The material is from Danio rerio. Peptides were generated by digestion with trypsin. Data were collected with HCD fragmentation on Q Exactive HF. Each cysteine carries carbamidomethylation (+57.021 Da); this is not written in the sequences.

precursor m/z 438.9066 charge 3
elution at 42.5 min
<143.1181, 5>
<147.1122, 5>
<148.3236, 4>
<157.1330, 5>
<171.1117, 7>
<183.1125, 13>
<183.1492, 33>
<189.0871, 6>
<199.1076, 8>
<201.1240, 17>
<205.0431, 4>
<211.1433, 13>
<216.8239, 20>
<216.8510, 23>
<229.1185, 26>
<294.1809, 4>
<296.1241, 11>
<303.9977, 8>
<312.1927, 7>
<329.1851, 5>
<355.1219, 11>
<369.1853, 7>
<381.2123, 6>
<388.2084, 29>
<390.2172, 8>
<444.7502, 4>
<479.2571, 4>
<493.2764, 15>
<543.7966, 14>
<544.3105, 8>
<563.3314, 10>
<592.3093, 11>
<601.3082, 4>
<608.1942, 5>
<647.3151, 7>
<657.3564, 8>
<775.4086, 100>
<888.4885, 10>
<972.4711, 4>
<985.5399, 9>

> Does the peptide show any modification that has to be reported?
No, nothing to report.

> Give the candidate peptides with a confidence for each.
LDTPLPDRPYK (high, 99%)

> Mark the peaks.
147.1122 -> y1+, 563.3314 -> y4+, 775.4086 -> y6+, 388.2084 -> y6++, 888.4885 -> y7+, 444.7502 -> y7++, 985.5399 -> y8+, 493.2764 -> y8++, 329.1851 -> y8+++, 543.7966 -> y9++, 601.3082 -> y10++, 229.1185 -> b2+, 592.3093 -> y10-H2O++, 201.1240 -> a2+, 171.1117 -> int TP-CO, 183.1492 -> int PL-CO, 199.1076 -> int TP, 211.1433 -> int PL, 294.1809 -> int TPL-H2O, 312.1927 -> int TPL, 369.1853 -> int PDR